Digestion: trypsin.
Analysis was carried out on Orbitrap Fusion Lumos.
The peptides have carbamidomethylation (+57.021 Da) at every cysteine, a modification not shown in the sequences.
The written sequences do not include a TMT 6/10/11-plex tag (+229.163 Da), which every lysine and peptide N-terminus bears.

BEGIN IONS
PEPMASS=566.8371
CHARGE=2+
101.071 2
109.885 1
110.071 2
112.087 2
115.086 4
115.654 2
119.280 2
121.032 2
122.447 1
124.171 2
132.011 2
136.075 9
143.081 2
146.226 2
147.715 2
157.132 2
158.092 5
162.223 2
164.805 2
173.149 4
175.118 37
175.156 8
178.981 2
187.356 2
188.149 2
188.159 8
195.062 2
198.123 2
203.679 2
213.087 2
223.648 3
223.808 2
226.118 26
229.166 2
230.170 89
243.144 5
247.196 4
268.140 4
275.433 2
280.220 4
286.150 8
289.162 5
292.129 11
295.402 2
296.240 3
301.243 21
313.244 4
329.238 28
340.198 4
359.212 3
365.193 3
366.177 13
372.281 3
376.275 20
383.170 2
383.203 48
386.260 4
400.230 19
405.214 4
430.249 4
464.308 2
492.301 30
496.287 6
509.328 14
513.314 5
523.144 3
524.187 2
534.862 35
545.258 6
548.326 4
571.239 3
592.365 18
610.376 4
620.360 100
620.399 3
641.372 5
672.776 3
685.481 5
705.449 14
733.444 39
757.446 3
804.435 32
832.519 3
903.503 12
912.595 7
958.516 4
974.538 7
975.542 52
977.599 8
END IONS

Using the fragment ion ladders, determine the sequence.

Given a precursor m/z of 566.8371 and a charge of 2+, the neutral mass equals 1131.660 Da.

y ladder (C-terminus first), start = water + proton (19.018):
y1 175.118: +156.100 = R
y3 400.230: +225.112 = a gap that may be P + Q (this step gives no order)
y4 513.314: +113.084 = L/I
y5 641.372: +128.058 = Q
y6 804.435: +163.063 = Y
Delta (MH+ - last y): 328.23 = V with the terminal +229.16

b series, N-terminal residue first, counted from a proton (1.007):
b1 329.238: +328.231 = V with the terminal +229.16
b2 492.301: +163.063 = Y
b3 620.360: +128.059 = Q
b4 733.444: +113.084 = L/I
Last b ion to whole peptide (MH+, less water): 381.21 = an unresolved gap

These singly charged ions give only part of the sequence: VYQL[225.112 Da]R. I and L are not distinguished.

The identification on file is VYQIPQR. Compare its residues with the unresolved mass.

225.112: PQ, 225.111 by calculation
The whole peptide comes to 1131.660 Da, against 1131.660 measured.

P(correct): 95%
Annotated peaks:
* 101.071 = imm(Q)
* 112.087 = imm(R-NH3)
* 136.075 = imm(Y)
* 158.092 = y1-NH3+
* 175.118 = y1+
* 198.123 = int(PQ-CO)
* 226.118 = int(PQ)
* 230.170 = intact tag
* 286.150 = y2-NH3+
* 292.129 = int(YQ)
* 301.243 = a1+
* 329.238 = b1+
* 383.203 = y3-NH3+
* 400.230 = y3+
* 405.214 = int(YQI)
* 464.308 = a2+
* 492.301 = b2+
* 496.287 = y4-NH3+
* 513.314 = y4+
* 592.365 = a3+
* 620.360 = b3+
* 641.372 = y5+
* 705.449 = a4+
* 733.444 = b4+
* 804.435 = y6+